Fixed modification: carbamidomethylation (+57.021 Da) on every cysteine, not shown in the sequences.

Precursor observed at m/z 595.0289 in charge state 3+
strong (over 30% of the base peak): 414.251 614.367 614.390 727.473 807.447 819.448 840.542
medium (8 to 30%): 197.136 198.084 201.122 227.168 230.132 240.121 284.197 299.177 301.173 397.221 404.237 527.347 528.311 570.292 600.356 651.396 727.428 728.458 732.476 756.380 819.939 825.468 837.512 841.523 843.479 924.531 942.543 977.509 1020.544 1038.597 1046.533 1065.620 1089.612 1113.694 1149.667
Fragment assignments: nothing assigned
Best candidate: unassigned

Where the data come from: The origin of the sample is Homo sapiens. Experimental condition: strain: 414C2 induced pluripotent stem cell line; material: cells. Digestion protease: trypsin. The instrument used was TripleTOF 5600.